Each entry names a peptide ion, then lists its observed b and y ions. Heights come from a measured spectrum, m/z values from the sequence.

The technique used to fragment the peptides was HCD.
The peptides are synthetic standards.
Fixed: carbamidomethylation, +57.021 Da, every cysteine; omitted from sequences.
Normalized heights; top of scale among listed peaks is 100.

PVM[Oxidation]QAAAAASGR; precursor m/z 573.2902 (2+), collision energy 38
175.12[13] = y1, 197.13[72] = b2, 232.14[6] = y2, 319.17[11] = y3, 344.16[50] = b3, 390.21[22] = y4
461.25[37] = y5, 472.22[11] = b4, 475.23[6] = y10++, 532.28[57] = y6, 543.26[7] = b5, 603.32[100] = y7
614.30[2] = b6, 674.36[93] = y8, 685.33[2] = b7, 802.42[71] = y9, 914.44[1] = b10, 949.45[18] = y10
1048.52[4] = y11

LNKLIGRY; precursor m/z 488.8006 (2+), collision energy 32
182.08[2] = y1, 228.13[12] = b2, 356.23[11] = b3, 375.24[22] = y6++, 395.20[28] = y3, 398.26[2] = b7++
432.26[19] = y7++, 469.31[16] = b4, 508.29[87] = y4, 582.40[2] = b5, 621.37[100] = y5, 749.47[46] = y6
863.51[10] = y7

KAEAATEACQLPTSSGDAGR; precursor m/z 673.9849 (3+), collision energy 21
303.18[2] = y3, 329.18[1] = b3, 386.70[2] = b8++, 400.22[2] = b4, 424.20[65] = y9++, 466.71[5] = b9++
471.26[5] = b5, 475.23[11] = y5, 480.74[8] = y10++, 530.74[30] = b10++, 544.77[1] = y11++, 562.26[6] = y6
572.30[2] = b6, 587.28[38] = b11++, 635.81[2] = b12++, 649.29[9] = y7, 660.30[1] = y13++, 686.33[2] = b13++
701.35[3] = b7, 750.34[6] = y8, 772.38[6] = b8, 773.36[3] = b15++, 775.35[1] = y15++, 847.39[100] = y9
932.41[4] = b9, 960.47[5] = y10, 1060.47[16] = b10, 1088.53[1] = y11, 1173.56[21] = b11

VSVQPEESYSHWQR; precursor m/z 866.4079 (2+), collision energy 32
175.12[4] = y1, 187.11[15] = b2, 286.18[4] = b3, 303.18[2] = y2, 414.23[4] = b4, 489.26[8] = y3
546.75[2] = y8++, 611.27[3] = y9++, 626.32[6] = y4, 659.79[31] = y10++, 713.35[9] = y5, 715.32[23] = b12++
816.87[2] = y13++, 876.41[5] = y6, 963.44[14] = y7, 1092.49[11] = y8, 1221.53[7] = y9, 1318.58[100] = y10
1429.64[4] = b12, 1446.64[6] = y11, 1545.71[1] = y12

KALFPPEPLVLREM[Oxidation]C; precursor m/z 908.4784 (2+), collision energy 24
460.29[88] = b4, 678.84[100] = y11++, 1259.61[12] = y10, 1356.67[88] = y11

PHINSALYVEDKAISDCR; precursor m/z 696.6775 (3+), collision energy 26
175.12[11] = y1, 235.12[94] = b2, 335.15[78] = y2, 348.20[11] = b3, 425.22[11] = y7++, 482.73[11] = y8++
537.21[22] = y4, 596.78[6] = y10++, 620.32[11] = b6, 650.29[22] = y5, 678.32[6] = y11++, 684.35[11] = b12++
719.87[17] = b13++, 721.33[28] = y6, 733.40[17] = b7, 776.41[11] = b14++, 813.89[6] = y14++, 849.42[11] = y7
870.91[50] = y15++, 877.44[50] = b16++, 896.46[17] = b8, 927.46[100] = y16++, 964.45[11] = y8, 995.53[11] = b9
995.99[11] = y17++, 1093.49[11] = y9, 1124.57[11] = b10, 1239.60[11] = b11

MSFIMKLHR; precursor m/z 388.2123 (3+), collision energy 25
175.12[11] = y1, 213.13[1] = y3++, 219.08[6] = b2, 277.18[2] = y4++, 312.18[10] = y2, 342.70[13] = y5++
399.24[24] = y6++, 425.26[18] = y3, 472.78[34] = y7++, 479.23[2] = b4, 516.29[100] = y8++, 553.36[19] = y4
684.40[30] = y5, 797.48[10] = y6

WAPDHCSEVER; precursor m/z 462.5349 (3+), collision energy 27
175.12[5] = y1, 258.12[11] = b2, 304.16[3] = y2, 390.17[2] = y6++, 403.23[6] = y3, 458.70[32] = y7++
516.21[11] = y8++, 532.27[4] = y4, 564.74[100] = y9++, 600.26[47] = y10++, 619.30[13] = y5, 779.34[15] = y6
916.39[4] = y7, 1031.42[3] = y8

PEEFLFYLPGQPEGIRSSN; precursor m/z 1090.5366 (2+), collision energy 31
227.10[19] = b2, 356.15[36] = b3, 463.23[4] = y4, 503.21[33] = b4, 571.28[5] = y11++, 616.30[21] = b5
633.33[7] = y6, 763.37[18] = b6, 859.43[21] = y8, 926.43[14] = b7, 987.49[2] = y9, 1039.51[7] = b8
1044.51[6] = y10, 1141.56[100] = y11, 1254.64[24] = y12, 1417.71[16] = y13, 1418.70[14] = b12, 1547.74[3] = b13
1564.78[10] = y14, 1677.86[2] = y15

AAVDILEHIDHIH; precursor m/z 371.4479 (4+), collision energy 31
143.08[19] = b2, 156.08[100] = y1, 242.15[2] = b3, 269.16[12] = y2, 357.18[6] = b4, 386.20[25] = y6++
406.22[8] = y3, 450.72[9] = y7++, 507.26[22] = y8++, 521.25[13] = y4, 563.80[4] = y9++, 621.32[12] = y10++
634.33[12] = y5, 771.39[14] = y6, 900.43[7] = y7, 1013.52[3] = y8

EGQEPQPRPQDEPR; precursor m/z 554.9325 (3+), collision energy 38
175.12[9] = y1, 187.07[1] = b2, 272.17[70] = y2, 315.13[6] = b3, 371.18[2] = y6++, 401.21[19] = y3
449.23[2] = y7++, 497.76[46] = y8++, 516.24[1] = y4, 561.79[7] = y9++, 610.31[100] = y10++, 674.83[9] = y11++
738.86[2] = y12++, 741.35[13] = y6, 767.37[5] = y13++